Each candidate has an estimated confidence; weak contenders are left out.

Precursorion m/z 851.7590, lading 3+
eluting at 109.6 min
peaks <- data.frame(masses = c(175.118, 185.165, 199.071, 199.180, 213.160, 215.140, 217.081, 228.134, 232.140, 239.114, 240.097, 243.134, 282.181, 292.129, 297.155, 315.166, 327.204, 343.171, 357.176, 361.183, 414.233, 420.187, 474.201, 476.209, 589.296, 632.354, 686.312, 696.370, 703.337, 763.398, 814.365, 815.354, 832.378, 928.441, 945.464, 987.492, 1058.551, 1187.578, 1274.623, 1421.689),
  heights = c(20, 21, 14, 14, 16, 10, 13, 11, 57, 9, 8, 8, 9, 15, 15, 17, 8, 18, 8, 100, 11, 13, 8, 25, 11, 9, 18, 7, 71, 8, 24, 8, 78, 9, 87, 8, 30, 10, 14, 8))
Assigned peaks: 175.118: y1, 232.140: y2, 361.183: y3, 476.209: y4, 589.296: y5, 703.337: y6, 832.378: y7, 945.464: y8, 1058.551: y9, 1274.623: y11, 1421.689: y12, 213.160: b2, 327.204: b3, 414.233: b4, 343.171: y3-H2O, 686.312: y6-NH3, 814.365: y7-H2O, 815.354: y7-NH3, 928.441: y8-NH3, 696.370: b6-NH3, 987.492: b8-NH3, 185.165: a2, 199.071: internal SE-H2O, 215.140: internal EI-CO, 217.081: internal SE, 228.134: internal LN, 243.134: internal EI, 292.129: internal YQ, 297.155: internal LNS-H2O, 315.166: internal LNS, 357.176: internal IEN, 420.187: internal YQQ
Best hit: VLNSLWYQQFSEIIENLDEGR
Match confidence: confident
Runners-up: none in contention
Modified residues: none
Formula: C115H173N29O37
Intensity explained: 91%
From protein: Type 2 lantibiotic biosynthesis LanM family protein (lanM, A0A0B6B0E3)
Residues: 81-101
Observed mass: 2552.255 Da
Order not fixed by the main ion series: V1-L2, L5-Q9, S11-E12

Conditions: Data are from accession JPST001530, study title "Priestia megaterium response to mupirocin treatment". Sample from Priestia megaterium NBRC 15308 = ATCC 14581. Recorded for this sample: strain: NBRC 15308 (ATCC 14581). The protease here was trypsin. Measured on Q Exactive.